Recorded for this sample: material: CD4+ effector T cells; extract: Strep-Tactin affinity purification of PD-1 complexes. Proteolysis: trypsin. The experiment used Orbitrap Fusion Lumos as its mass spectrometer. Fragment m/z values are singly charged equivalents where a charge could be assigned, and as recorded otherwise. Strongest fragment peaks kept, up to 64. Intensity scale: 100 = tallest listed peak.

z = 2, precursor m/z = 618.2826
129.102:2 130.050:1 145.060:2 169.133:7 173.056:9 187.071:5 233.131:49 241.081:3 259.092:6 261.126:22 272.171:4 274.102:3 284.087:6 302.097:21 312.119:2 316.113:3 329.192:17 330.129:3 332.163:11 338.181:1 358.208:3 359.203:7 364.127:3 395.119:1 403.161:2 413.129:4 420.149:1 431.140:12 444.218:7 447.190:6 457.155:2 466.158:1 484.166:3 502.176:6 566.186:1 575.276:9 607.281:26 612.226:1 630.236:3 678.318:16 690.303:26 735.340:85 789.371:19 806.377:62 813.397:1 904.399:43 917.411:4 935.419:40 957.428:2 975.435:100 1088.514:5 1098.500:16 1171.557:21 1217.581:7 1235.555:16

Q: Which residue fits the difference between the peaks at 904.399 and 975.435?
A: The match is alanine (A): gap 71.036, residue mass 71.037.

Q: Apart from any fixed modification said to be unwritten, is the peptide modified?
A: Yes, the peptide has oxidation on M1.

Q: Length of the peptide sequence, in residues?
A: The peptide has 11 residues.

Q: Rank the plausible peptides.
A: M[+15.9949]IADVDTDSPR
Confidence: 99%
Could also be: -

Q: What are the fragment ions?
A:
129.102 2 unassigned
130.050 1 unassigned
145.060 2 unassigned
169.133 7 unassigned
173.056 9 unassigned
187.071 5 int AD
233.131 49 a2
241.081 3 unassigned
259.092 6 unassigned
261.126 22 b2
272.171 4 y2
274.102 3 unassigned
284.087 6 unassigned
302.097 21 unassigned
312.119 2 unassigned
316.113 3 unassigned
329.192 17 unassigned
330.129 3 int DVD
332.163 11 b3
338.181 1 unassigned
358.208 3 unassigned
359.203 7 y3
364.127 3 unassigned
395.119 1 unassigned
403.161 2 unassigned
413.129 4 unassigned
420.149 1 unassigned
431.140 12 unassigned
444.218 7 unassigned
447.190 6 b4
457.155 2 unassigned
466.158 1 unassigned
484.166 3 unassigned
502.176 6 unassigned
566.186 1 unassigned
575.276 9 y5
607.281 26 unassigned
612.226 1 unassigned
630.236 3 unassigned
678.318 16 unassigned
690.303 26 y6
735.340 85 unassigned
789.371 19 y7
806.377 62 unassigned
813.397 1 unassigned
904.399 43 y8
917.411 4 unassigned
935.419 40 unassigned
957.428 2 y9-H2O
975.435 100 y9
1088.514 5 y10
1098.500 16 unassigned
1171.557 21 unassigned
1217.581 7 unassigned
1235.555 16 precursor

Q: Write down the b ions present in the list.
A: b2, b3 and b4.

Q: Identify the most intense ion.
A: Assignment for m/z 975.435: y9, i.e. the last 9 residues (ADVDTDSPR), charge 1+.

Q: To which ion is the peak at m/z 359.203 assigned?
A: For m/z 359.203, the assignment is y3: the last 3 residues (SPR), charge 1+.